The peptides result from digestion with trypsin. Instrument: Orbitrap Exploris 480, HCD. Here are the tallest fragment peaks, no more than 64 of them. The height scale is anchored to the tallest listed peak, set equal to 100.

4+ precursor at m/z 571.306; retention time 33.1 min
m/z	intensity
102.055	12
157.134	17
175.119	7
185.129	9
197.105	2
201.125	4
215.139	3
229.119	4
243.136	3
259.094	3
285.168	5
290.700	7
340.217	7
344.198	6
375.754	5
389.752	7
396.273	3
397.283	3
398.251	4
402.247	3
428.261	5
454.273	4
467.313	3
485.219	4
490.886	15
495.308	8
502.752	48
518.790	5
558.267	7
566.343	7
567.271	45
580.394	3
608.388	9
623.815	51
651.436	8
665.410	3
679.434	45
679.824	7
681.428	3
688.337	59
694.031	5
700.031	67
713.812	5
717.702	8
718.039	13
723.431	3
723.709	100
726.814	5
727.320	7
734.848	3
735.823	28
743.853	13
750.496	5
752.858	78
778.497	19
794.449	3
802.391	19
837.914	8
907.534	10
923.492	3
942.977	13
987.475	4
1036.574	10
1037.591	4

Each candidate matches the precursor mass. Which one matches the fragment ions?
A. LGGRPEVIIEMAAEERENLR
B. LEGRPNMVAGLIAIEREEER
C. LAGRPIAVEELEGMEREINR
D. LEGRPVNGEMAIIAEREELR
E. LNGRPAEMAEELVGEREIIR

The answer is C. The b and y ions that match come to 4 for A, 3 for B, 25 for C, 3 for D and 2 for E.

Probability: 99%
Annotation:
| m/z | ion |
|---|---|
| 723.709 | y19+++ |
| 752.858 | y12++ |
| 700.031 | y18+++ |
| 688.337 | y11++ |
| 623.815 | y10++ |
| 502.752 | y8++ |
| 567.271 | y9++ |
| 679.434 | b7+ |
| 778.497 | b8+ |
| 802.391 | y13++ |
| 157.134 | a2+ |
| 743.853 | y12-H2O++ |
| 942.977 | y16++ |
| 102.055 | immonium E |
| 907.534 | b9+ |
| 1036.574 | b10+ |
| 185.129 | b2+ |
| 608.388 | b6+ |
| 837.914 | y14++ |
| 651.436 | a7+ |
| 495.308 | b5+ |
| 679.824 | y11-NH3++ |
| 340.217 | b7++ |
| 558.267 | y9-H2O++ |
| 175.119 | y1+ |
| 389.752 | b8++ |
| 344.198 | y5++ |
| 750.496 | a8+ |
| 285.168 | internal AGR |
| 518.790 | b10++ |
| 398.251 | b4+ |
| 454.273 | b9++ |
| 229.119 | internal VE |
| 987.475 | y8-NH3+ |
| 201.125 | internal VE-CO |
| 259.094 | internal EE |
| 215.139 | internal EL-CO |
| 402.247 | y3+ |
| 467.313 | a5+ |
| 243.136 | internal EL |
| 580.394 | a6+ |